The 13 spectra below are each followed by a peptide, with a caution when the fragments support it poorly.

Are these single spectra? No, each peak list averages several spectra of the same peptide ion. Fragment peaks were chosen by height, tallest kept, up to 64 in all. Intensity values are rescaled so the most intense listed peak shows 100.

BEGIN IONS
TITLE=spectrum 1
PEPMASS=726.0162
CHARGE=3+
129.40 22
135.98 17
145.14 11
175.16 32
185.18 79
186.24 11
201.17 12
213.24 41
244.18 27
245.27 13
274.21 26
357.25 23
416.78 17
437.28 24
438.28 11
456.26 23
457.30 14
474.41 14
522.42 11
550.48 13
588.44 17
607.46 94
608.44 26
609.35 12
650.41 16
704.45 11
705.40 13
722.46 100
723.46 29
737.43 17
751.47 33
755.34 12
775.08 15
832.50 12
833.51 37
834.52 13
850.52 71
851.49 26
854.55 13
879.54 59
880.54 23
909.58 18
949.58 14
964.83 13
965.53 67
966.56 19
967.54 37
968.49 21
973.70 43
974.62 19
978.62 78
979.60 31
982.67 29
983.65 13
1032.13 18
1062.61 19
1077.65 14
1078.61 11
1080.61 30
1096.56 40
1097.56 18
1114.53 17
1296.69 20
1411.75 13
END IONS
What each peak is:
175.16,y1+
274.21,y2+
437.28,y3+
550.48,y4+
607.46,y5+
722.46,y6+
850.52,y7+
965.53,y8+
1096.56,y9+
1296.69,y11+
1411.75,y12+
775.08,y13++
982.67,y17++
1032.13,y18++
213.24,b2+
967.54,b9+
1080.61,b10+
704.45,y6-H2O+
705.40,y6-NH3+
832.50,y7-H2O+
833.51,y7-NH3+
973.70,y17-H2O++
1062.61,b10-H2O+
185.18,a2+
737.43,a7+
608.44,y5+ 13C
723.46,y6+ 13C
834.52,y7-NH3+ 13C
851.49,y7+ 13C
966.56,y8+ 13C
968.49,b9+ 13C
1097.56,y9+ 13C
Candidates:
  IVEQGTHDSLMDQN[Deamidated]GLYVR: 99%
Stretches of unproven order: E3-T6

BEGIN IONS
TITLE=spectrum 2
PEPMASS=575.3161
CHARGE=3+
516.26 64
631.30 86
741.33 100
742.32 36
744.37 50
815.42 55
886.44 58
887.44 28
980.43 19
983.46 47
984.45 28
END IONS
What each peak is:
516.26,y4+
631.30,y5+
744.37,y6+
815.42,y7+
886.44,y8+
983.46,y9+
741.33,b8+
980.43,b11+
742.32,b8+ 13C
887.44,y8+ 13C
984.45,y9+ 13C
Candidates:
  KGPSSGNLPAALDVEIR: 90%
Stretches of unproven order: K1-L8, V14-R17

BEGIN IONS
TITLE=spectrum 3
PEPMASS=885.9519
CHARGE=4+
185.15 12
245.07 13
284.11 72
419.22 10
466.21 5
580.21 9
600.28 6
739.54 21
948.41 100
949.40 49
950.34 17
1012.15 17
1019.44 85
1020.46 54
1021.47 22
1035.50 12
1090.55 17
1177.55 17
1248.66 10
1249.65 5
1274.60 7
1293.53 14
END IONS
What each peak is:
948.41,y8+
1019.44,y9+
1090.55,y10+
1177.55,y11+
284.11,b3+
1012.15,b18++
600.28,y5-H2O+
1274.60,y12-H2O+
419.22,a4+
949.40,y8+ 13C
1020.46,y9+ 13C
Candidates:
  GILYVDEVNLLDDHLVDVLLDSAASGWNTVER: 60%
  another sequence or form: 40%

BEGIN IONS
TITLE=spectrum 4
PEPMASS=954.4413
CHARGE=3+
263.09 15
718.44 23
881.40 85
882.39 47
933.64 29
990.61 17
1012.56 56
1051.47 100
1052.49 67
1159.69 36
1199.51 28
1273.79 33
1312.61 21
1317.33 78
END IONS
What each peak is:
1199.51,y10+
1159.69,y20++
1273.79,y22++
1317.33,y23++
990.61,b18++
263.09,b5-H2O++
933.64,b17++ or y16-NH3++
Candidates:
  INSVEEGIHHC[Carbamidomethyl]NASNFGLQ[Deamidated]GC[Carbamidomethyl]IFTR: 50%
  IN[Deamidated]SVEEGIHHC[Carbamidomethyl]NASNFGLQGC[Carbamidomethyl]IFTR: 25%
  INSVEEGIHHC[Carbamidomethyl]N[Deamidated]ASNFGLQGC[Carbamidomethyl]IFTR: 15%
  another sequence or form: 10%
The doubt is over which residue is modified.
Protein: NADP-dependent glyceraldehyde-3-phosphate dehydrogenase (GPN1, Q43272)

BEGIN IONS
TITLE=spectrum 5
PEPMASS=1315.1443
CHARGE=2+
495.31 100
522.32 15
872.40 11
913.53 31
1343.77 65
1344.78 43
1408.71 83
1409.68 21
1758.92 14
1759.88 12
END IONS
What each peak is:
495.31,y4+
1758.92,y15+
1759.88,y15+ 13C
Candidates:
  IIETTQGQSTYPADQQM[Oxidation]LIYQGK: 60%
  another sequence or form: 40%

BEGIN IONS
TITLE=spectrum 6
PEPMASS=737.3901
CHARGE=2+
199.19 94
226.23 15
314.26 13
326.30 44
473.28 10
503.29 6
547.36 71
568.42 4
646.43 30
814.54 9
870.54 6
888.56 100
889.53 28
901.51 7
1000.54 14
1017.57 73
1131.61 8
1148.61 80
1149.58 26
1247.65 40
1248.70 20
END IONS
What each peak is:
547.36,y5+
646.43,y6+
888.56,y9+
1017.57,y10+
1148.61,y11+
1247.65,y12+
326.30,b3+
314.26,y3-H2O+
814.54,y8-NH3+
870.54,y9-H2O+
1000.54,y10-NH3+
1131.61,y11-NH3+
568.42,b5-H2O+
199.19,a2+
889.53,y9+ 13C
1149.58,y11+ 13C
1248.70,y12+ 13C
Candidates:
  ILVMEGGQVSQQGK: 90%
Stretches of unproven order: G6-Q8, S10-K14

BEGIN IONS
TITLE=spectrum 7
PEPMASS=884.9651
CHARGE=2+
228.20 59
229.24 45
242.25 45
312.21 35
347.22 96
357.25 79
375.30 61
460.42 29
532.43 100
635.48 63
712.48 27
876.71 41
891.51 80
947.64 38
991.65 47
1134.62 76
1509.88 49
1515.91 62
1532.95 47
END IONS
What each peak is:
375.30,y3+
635.48,y5+
991.65,y8+
1532.95,y13+
891.51,b8+
1134.62,b10+
1509.88,b13+
242.25,y2-H2O+
347.22,b3-H2O+
Candidates:
  HVQENGLLQDIFDIK: 90%
Stretches of unproven order: H1-V2, Q3-L7, Q9-D10, I11-F12, I14-K15

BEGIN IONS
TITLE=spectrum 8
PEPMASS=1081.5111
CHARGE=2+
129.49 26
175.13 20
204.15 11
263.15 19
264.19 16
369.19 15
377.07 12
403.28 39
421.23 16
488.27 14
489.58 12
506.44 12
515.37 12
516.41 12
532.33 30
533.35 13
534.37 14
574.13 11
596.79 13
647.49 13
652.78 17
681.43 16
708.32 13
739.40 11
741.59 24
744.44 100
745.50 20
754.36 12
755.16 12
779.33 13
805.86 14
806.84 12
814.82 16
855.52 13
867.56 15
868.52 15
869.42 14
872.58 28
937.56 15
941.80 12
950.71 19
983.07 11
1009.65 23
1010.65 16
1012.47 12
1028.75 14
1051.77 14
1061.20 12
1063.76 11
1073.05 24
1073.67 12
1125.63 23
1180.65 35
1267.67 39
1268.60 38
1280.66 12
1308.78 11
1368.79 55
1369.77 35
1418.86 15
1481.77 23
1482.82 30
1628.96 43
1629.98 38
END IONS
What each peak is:
175.13,y1+
403.28,y3+
532.33,y4+
647.49,y5+
744.44,y6+
872.58,y7+
1009.65,y8+
1180.65,y10+
1267.67,y11+
1368.79,y12+
1481.77,y13+
741.59,y13++
1628.96,y14+
950.71,y17++
263.15,b2+
421.23,b4+
534.37,b5+
681.43,b6+
1418.86,b13+
515.37,y4-NH3+
855.52,y7-NH3+
516.41,b5-H2O+
506.44,a5+
867.56,a8+
1125.63,a11+
533.35,y4+ 13C
745.50,y6+ 13C
1010.65,y8+ 13C
1268.60,y11+ 13C
1369.77,y12+ 13C
1629.98,y14+ 13C
Candidates:
  FDASIFLTSGNHQPDEVER: 99%
Stretches of unproven order: F1-D2, A3-S4, G10-N11, V17-E18

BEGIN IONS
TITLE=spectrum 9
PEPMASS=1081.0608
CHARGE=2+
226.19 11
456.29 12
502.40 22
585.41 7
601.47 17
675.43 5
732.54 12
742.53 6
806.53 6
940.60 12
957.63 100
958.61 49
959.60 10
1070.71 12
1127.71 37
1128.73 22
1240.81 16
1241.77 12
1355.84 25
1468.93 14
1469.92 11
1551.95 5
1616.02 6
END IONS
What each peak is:
502.40,y4+
601.47,y5+
732.54,y6+
957.63,y8+
1070.71,y9+
1127.71,y10+
1240.81,y11+
1355.84,y12+
1468.93,y13+
1616.02,y14+
806.53,b8+
940.60,y8-NH3+
675.43,b7-H2O+
958.61,y8+ 13C
1128.73,y10+ 13C
1241.77,y11+ 13C
1469.92,y13+ 13C
Candidates:
  GAFAAQM[Oxidation]IDLGLPQMVQNLK: 99%
Stretches of unproven order: G1-Q6, P13-Q14, Q17-K20

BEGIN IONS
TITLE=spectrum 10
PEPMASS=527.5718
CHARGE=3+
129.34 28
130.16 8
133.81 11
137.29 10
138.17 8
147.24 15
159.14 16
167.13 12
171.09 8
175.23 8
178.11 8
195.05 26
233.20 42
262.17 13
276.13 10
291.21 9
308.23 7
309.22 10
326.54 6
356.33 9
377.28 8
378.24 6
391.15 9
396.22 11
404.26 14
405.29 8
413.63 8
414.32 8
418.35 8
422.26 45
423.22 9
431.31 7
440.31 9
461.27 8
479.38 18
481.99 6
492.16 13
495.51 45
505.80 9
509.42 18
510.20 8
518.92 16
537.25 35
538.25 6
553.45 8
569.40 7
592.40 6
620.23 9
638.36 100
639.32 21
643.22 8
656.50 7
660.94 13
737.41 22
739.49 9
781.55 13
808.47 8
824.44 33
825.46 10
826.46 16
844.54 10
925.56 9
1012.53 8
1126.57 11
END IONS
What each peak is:
147.24,y1+
262.17,y2+
422.26,y3+
537.25,y4+
638.36,y5+
737.41,y6+
824.44,y7+
1012.53,y9+
1126.57,y10+
569.40,b5+
656.50,b6+
844.54,b8+
739.49,b7-H2O+
826.46,b8-H2O+
233.20,a2+
925.56,y8+ or b9-H2O+
423.22,y3+ 13C
538.25,y4+ 13C
825.46,y7+ 13C
Candidates:
  FIGHNSTSVTDC[Carbamidomethyl]DK: 99%
Stretches of unproven order: F1-H4

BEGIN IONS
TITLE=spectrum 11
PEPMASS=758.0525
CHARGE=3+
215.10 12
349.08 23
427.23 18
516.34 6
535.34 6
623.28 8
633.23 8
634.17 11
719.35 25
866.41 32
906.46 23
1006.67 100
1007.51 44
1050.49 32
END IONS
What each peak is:
349.08,y3+
719.35,y7+
866.41,y8+
1050.49,y10+
1006.67,y19++
633.23,b6+
Candidates:
  FLTTVAESVHHALFGSPEAMK: 90%
Stretches of unproven order: F1-L2, T3-A6, E7-H11, A12-L13, G15-E18, A19-K21

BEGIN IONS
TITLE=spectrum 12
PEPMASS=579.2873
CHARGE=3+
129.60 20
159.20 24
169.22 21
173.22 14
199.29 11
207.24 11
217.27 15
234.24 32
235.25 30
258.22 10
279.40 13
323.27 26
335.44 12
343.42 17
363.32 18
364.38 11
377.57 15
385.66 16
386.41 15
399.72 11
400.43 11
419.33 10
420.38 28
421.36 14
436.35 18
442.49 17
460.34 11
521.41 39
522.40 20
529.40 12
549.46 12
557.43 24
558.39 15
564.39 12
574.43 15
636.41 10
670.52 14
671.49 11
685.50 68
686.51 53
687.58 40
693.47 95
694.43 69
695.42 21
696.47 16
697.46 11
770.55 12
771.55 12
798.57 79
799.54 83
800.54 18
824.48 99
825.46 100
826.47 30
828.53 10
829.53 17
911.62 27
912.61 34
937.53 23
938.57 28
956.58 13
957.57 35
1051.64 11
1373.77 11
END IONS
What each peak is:
234.24,y2+
420.38,y3+
521.41,y4+
636.41,y5+
693.47,y6+
824.48,y7+
937.53,y8+
1373.77,y12+
363.32,b4+
460.34,b5+
557.43,b6+
279.40,b6++
799.54,b8+
400.43,b8++
912.61,b9+
217.27,y2-NH3+
529.40,a6+
159.20,immonium W
800.54,b8+ 13C
Candidates:
  GAPHPPQ[Deamidated]LLMGDTWSK: 99%
Stretches of unproven order: G1-H4, Q7-L8, S15-K16

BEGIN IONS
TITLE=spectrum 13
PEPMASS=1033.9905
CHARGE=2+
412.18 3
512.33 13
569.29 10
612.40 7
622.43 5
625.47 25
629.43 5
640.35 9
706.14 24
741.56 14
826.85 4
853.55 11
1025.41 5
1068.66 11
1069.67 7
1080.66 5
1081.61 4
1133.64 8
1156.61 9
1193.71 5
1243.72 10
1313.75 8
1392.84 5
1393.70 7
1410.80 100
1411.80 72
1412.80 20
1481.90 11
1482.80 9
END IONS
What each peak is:
512.33,y4+
625.47,y5+
853.55,y7+
1068.66,y9+
1313.75,y12+
1410.80,y13+
706.14,y13++
1481.90,y14+
741.56,y14++
1392.84,y13-H2O+
1393.70,y13-NH3+
569.29,b6-NH3+
640.35,b7-NH3+
629.43,a7+
1411.80,y13+ 13C
1482.80,y14+ 13C
Candidates:
  IDGEGNAPASSSQIDLHEAR: 90%
Stretches of unproven order: I1-N6, A9-S11, S12-Q13, I14-D15, H17-R20

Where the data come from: The sample originates from Zea mays. Fragmented using HCD. Expect fragment mass errors of up to 0.5 m/z.